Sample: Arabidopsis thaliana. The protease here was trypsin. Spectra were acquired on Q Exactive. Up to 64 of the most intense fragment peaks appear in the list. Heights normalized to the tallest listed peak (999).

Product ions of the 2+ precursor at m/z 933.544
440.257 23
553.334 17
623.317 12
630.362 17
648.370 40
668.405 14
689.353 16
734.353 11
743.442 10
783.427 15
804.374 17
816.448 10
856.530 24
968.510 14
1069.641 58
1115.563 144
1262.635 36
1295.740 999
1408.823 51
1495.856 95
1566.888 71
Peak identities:
| m/z | ion |
|---|---|
| 1295.740 | y12 |
| 1495.856 | y14 |
| 1566.888 | y15 |
| 1069.641 | y10 |
| 1408.823 | y13 |
| 648.370 | y12^2+ |
| 856.530 | y7 |
| 440.257 | b5-H2O |
| 630.362 | y5 |
| 553.334 | b6-H2O |
| 668.405 | b7 |
| 743.442 | y6 |
Assignment: SLVASLPEGGVLLLENVR - 99%
Mods: none; Molecular formula: C83H144N22O26; Calculated monoisotopic mass: 1865.0622 Da; Explained intensity: 84%; Protein: Phosphoglycerate kinase 1, chloroplastic (PGK1, Q9LD57); Protein's organism: Arabidopsis thaliana